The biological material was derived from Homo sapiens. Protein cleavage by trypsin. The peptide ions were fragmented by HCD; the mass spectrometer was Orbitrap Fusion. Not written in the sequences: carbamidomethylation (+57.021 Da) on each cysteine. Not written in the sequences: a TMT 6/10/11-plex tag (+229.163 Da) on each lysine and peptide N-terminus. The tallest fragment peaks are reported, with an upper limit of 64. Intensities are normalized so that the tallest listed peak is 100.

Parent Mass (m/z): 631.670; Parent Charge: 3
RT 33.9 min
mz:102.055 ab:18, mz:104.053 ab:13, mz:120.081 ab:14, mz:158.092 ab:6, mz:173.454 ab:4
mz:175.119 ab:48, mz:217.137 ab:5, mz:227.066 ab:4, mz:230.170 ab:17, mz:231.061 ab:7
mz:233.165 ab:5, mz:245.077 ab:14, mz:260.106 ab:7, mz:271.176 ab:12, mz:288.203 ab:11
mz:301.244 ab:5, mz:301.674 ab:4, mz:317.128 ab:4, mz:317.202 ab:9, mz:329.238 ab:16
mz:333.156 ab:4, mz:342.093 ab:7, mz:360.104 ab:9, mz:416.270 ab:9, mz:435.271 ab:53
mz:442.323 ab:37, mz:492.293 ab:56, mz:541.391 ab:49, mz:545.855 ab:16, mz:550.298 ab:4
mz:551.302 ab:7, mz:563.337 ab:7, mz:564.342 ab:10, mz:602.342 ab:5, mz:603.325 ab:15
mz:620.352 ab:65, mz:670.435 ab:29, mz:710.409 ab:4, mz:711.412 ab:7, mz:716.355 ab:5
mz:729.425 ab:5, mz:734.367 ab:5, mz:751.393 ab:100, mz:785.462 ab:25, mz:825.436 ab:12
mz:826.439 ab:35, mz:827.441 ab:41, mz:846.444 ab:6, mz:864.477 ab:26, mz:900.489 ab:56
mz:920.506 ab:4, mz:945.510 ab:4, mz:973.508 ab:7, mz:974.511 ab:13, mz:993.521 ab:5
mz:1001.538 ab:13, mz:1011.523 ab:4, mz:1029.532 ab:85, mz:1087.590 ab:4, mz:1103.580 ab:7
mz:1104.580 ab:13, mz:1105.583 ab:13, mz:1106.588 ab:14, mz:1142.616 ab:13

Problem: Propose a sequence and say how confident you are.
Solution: VLVEDDEIMQGFIR 99%

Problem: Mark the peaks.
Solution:
102.055 → imm E
104.053 → imm M
120.081 → imm F
158.092 → y1-NH3
175.119 → y1
227.066 → int. ED-H2O
230.170 → tag ion
231.061 → int. DD
245.077 → int. ED
260.106 → int. MQ
271.176 → y2-NH3
288.203 → y2
301.244 → a1
317.128 → int. MQG
329.238 → b1
333.156 → int. QGF
342.093 → int. EDD-H2O
360.104 → int. EDD
435.271 → y3
442.323 → b2
492.293 → y4
541.391 → b3
603.325 → y5-NH3
620.352 → y5
670.435 → b4
734.367 → y6-NH3
751.393 → y6
785.462 → b5
864.477 → y7
900.489 → b6
993.521 → y8
1001.538 → a7
1011.523 → b7-H2O
1029.532 → b7
1142.616 → b8

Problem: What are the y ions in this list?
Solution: y1, y2, y3, y4, y5, y6, y7 and y8.

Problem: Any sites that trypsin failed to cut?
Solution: None were missed.

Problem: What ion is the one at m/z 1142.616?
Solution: The peak at m/z 1142.616 comes from b8, that is, the first 8 residues (VLVEDDEI), charge 1+.

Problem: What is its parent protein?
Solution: Glycodelin (PAEP, P09466), residues 143 to 156.